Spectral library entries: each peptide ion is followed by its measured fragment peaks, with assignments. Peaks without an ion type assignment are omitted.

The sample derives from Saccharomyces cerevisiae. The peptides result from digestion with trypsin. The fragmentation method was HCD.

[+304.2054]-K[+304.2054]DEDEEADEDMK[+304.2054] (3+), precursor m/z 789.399
- 826.428|267 (y4)
- 808.419|193 (y4-H2O)
- 770.885|227 (b8++)
- 697.388|306 (y3)
- 677.849|197 (b6++)
- 582.359|529 (y2)
- 548.810|291 (b4++)
- 451.320|999 (y1)
- 426.775|184 (b2++)
- 305.214|570 (whole tag)
Est. probability: 0.99

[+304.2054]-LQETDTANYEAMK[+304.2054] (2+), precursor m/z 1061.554
- 1540.759|138 (b11)
- 1177.602|296 (b8)
- 1063.555|256 (b7)
- 1059.542|156 (y6)
- 992.522|279 (b6)
- 964.525|127 (a6)
- 945.503|211 (y5)
- 891.473|560 (b5)
- 782.441|294 (y4)
- 776.448|135 (b4)
- 675.399|544 (b3)
- 653.397|630 (y3)
- 647.408|118 (a3)
- 582.361|507 (y2)
- 546.357|372 (b2)
- 451.320|803 (y1)
- 418.298|999 (b1)
- 390.304|770 (a1)
- 305.214|810 (whole tag)
- 293.113|117 (internal YE)
Est. probability: 0.99

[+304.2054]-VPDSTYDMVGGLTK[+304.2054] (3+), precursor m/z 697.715
- 1213.570|27 (b8)
- 1082.531|228 (b7)
- 967.508|23 (b6)
- 878.563|27 (y6)
- 804.442|216 (b5)
- 786.431|210 (b5-H2O)
- 779.494|193 (y5)
- 776.446|26 (a5)
- 722.472|41 (y4)
- 703.394|136 (b4)
- 685.383|152 (b4-H2O)
- 679.257|103 (internal PDSTYD)
- 665.451|39 (y3)
- 616.362|247 (b3)
- 552.367|328 (y2)
- 467.176|26 (internal DSTY)
- 451.320|255 (y1)
- 404.282|999 (b1)
- 380.144|50 (internal TYD)
- 376.288|210 (a1)
- 305.214|168 (whole tag)
- 300.119|27 (internal PDS)
- 288.135|22 (internal MVG)
- 282.108|45 (internal PDS-H2O)
- 279.097|82 (internal YD)
- 213.087|56 (internal PD)
Est. probability: 0.99